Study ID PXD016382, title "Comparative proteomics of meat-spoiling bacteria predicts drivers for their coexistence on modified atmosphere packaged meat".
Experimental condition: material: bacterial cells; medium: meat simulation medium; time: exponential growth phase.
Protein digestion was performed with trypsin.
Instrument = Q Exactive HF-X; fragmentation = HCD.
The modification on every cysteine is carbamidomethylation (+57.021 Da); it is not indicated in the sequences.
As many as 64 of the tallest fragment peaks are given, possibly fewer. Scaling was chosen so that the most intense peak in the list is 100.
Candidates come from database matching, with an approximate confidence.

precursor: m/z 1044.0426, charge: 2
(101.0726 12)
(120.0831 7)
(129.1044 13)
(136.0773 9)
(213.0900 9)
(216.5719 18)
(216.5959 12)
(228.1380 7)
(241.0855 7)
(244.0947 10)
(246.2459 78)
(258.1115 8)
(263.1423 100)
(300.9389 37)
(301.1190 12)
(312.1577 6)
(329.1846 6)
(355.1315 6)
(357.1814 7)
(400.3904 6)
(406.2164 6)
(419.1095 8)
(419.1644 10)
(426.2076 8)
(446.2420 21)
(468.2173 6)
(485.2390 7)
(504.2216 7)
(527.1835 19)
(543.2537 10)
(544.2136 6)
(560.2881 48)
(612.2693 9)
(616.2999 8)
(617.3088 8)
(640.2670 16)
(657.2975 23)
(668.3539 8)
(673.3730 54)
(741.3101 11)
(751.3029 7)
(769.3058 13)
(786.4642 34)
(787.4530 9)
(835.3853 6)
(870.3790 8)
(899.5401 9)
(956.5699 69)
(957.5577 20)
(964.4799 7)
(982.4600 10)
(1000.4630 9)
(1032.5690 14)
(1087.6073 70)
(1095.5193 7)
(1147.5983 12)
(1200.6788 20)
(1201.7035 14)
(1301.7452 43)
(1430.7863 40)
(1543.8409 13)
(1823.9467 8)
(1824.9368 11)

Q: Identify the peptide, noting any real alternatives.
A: GDQENLETIMGLIINGGNAK (0.99)

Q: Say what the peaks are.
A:
y11 1087.6073
y10 956.5699
y7 673.3730
y6 560.2881
y13 1301.7452
y14 1430.7863
y8 786.4642
b6 657.2975
y5 446.2420
y12 1200.6788
b5-NH3 527.1835
b6-NH3 640.2670
b7-NH3 769.3058
y1-H2O 129.1044
imm Q 101.0726
b3 301.1190
internal DQ 244.0947
b9-H2O 982.4600
y6-NH3 543.2537
b9 1000.4630
y9 899.5401
internal QE 258.1115
internal QENL 485.2390
internal NL 228.1380
internal ENL 357.1814
b5 544.2136